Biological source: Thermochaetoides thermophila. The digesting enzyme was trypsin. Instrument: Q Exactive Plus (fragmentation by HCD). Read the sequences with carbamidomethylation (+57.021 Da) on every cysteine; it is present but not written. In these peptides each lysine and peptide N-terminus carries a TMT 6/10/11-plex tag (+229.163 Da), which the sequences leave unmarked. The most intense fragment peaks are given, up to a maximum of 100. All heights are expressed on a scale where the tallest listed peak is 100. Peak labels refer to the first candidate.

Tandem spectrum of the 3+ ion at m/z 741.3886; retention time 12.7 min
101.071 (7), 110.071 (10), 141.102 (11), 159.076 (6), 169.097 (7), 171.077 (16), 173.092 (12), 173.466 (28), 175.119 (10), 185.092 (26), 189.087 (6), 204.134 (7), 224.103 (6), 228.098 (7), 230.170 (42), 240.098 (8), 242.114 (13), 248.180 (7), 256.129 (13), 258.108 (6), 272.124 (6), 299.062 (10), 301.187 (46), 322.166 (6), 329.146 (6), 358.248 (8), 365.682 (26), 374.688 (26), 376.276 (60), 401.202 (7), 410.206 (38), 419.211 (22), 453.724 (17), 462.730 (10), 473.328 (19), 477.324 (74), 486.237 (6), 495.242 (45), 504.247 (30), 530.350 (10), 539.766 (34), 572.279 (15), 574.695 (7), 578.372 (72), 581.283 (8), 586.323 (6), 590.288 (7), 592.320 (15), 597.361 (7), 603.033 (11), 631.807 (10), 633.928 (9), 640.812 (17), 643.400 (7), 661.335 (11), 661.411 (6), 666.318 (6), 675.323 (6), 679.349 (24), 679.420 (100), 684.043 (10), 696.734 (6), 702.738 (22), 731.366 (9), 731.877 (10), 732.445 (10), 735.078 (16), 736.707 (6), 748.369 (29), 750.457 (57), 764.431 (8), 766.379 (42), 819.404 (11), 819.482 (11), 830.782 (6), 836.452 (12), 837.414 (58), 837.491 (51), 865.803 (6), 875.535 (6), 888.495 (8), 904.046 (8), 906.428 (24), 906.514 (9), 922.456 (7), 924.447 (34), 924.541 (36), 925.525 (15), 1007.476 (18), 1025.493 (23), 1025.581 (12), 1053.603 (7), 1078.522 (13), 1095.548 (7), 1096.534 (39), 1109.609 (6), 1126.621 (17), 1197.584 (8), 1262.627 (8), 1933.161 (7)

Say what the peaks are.
int. SA at 159.076 | int. ST-H2O at 171.077 | int. TA at 173.092 | int. ST at 189.087 | cleaved tag at 230.170 | y1 at 376.276 | y2 at 477.324 | y3 at 578.372 | b4 at 592.320 | b5-H2O at 661.335 | y4-H2O at 661.411 | b5 at 679.349 | y4 at 679.420 | y5-H2O at 732.445 | b6-H2O at 748.369 | y5 at 750.457 | b6 at 766.379 | b7-H2O at 819.404 | y6-H2O at 819.482 | b7 at 837.414 | y6 at 837.491 | b8-H2O at 906.428 | y7-H2O at 906.514 | b8 at 924.447 | b9-H2O at 1007.476 | b9 at 1025.493 | y8 at 1025.581 | b10-H2O at 1078.522 | b10 at 1096.534 | y9 at 1126.621 | b11 at 1197.584

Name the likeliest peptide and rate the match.
SSSTSSASTATTSSATTTK (99%)